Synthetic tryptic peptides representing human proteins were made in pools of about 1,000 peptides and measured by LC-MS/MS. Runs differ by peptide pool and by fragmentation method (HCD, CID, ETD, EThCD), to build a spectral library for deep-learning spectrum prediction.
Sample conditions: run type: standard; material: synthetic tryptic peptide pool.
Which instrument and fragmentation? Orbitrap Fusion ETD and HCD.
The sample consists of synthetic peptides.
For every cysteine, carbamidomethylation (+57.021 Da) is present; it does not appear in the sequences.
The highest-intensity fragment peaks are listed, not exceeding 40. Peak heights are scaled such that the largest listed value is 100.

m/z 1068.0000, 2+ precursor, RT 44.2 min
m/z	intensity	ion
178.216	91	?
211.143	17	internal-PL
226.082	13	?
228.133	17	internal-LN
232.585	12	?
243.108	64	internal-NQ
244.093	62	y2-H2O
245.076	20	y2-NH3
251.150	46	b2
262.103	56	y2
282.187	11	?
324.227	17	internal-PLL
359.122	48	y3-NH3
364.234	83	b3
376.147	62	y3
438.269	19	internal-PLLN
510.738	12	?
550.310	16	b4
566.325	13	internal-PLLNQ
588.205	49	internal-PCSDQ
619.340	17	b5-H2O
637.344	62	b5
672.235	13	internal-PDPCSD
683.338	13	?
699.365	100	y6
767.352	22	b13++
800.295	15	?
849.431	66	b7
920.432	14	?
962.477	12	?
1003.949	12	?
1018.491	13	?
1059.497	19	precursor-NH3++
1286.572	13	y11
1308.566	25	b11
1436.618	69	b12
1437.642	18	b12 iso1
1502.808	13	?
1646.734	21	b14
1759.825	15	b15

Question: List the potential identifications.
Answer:
#1 LHLWSPDPCSDQPLLNQD | 99%